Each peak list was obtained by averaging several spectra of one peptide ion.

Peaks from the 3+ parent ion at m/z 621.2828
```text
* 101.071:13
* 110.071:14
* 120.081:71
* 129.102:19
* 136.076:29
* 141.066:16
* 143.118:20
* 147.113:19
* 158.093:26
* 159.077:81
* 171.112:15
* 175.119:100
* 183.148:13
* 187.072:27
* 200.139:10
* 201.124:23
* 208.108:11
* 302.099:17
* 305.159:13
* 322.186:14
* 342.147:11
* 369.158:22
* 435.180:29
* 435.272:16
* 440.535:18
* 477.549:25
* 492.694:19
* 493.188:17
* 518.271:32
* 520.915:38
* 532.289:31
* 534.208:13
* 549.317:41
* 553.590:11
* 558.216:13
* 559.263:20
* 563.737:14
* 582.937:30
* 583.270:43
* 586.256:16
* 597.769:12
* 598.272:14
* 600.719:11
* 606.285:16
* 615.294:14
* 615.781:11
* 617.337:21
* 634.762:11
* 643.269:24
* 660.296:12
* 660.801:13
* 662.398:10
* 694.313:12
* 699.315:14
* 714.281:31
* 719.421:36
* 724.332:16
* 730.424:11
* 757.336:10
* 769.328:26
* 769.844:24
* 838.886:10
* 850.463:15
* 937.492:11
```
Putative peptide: DADLQAIC(+57.02)SMGINLFR with a potassium ion in place of a proton (+37.956 Da) (unlocalised), confident, 99%
Taxon: Escherichia coli
Assigned peaks: y1+ 175.119 | y2+ 322.186 | y3+ 435.272 | y4+ 549.317 | y5+ 662.398 | y6+ 719.421 | y7+ 850.463 | y8+ 937.492 | y14+++ 559.263 | y15+++ 582.937 | b2+ 187.072 | y1-NH3+ 158.093 | y2-NH3+ 305.159 | y4-NH3+ 532.289 | a2+ 159.077 | imm Q 101.071 | imm F 120.081 | y15+++ isotope 583.270

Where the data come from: Taxon: Escherichia coli. Fragmentation: HCD.